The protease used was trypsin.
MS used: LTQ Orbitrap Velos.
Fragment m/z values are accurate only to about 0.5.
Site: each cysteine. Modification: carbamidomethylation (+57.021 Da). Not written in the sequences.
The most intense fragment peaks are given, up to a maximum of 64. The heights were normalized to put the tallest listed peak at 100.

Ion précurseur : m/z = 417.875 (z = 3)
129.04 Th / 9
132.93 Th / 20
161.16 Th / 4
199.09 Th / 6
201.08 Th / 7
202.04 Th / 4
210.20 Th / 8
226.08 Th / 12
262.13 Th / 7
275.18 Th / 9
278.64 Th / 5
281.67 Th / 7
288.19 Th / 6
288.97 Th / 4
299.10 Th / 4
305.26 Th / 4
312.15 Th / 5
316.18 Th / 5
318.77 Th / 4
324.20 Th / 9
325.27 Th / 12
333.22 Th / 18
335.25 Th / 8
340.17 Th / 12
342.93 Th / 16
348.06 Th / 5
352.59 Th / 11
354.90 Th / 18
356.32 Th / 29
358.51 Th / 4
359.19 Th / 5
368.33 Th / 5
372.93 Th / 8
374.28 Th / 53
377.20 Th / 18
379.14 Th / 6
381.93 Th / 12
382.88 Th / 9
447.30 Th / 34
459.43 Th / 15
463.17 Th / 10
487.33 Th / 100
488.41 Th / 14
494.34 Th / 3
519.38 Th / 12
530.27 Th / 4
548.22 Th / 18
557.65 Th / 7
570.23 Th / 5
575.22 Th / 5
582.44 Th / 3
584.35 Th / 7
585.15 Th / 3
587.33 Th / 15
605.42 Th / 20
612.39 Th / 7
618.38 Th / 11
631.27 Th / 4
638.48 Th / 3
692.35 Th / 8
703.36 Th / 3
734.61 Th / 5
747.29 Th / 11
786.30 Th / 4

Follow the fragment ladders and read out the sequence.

Given a precursor m/z of 417.875 and a charge of 3+, the neutral mass equals 1250.603 Da.

In the y series, reading runs from the C-terminus and begins at water plus a proton (19.018):
y? 333.22: +314.20 = a gap consistent with K/Q + W
y? 447.30: +114.08 = N
y? 548.22: +100.92 = T
y? 605.42: +57.20 = G
Final y -> MH+: 646.19 = a gap, left open

Take a proton (1.007) as the start and read the b series from the N-terminus:
b2 275.18: +274.17 = a gap consistent with C(+57.02) + N, or H + H
b3 374.28: +99.10 = V
b4 487.33: +113.05 = L/I

Given the precursor mass, the b ion at 487.33 and the y ion at 605.42 break bonds that are 159.87 apart: C(+57.02)

These singly charged ions give only part of the sequence: (274.17 Da)VLCGTN(314.20 Da). Any L could be I.

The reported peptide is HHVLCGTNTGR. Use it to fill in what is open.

HH accounts for the 274.17 gap (calc. 274.118).
TGR accounts for the 314.20 gap (calc. 314.170).
Peptide mass: 1250.594 Da (calculated).

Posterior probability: 99%
Marked peaks: y3+ at 333.22; y4+ at 447.30; y5+ at 548.22; y6+ at 605.42; b2+ at 275.18; b3+ at 374.28; b4+ at 487.33; b5++ at 324.20; b6++ at 352.59; y3-NH3+ at 316.18; y6-H2O+ at 587.33; b3-H2O+ at 356.32; b4+ isotope at 488.41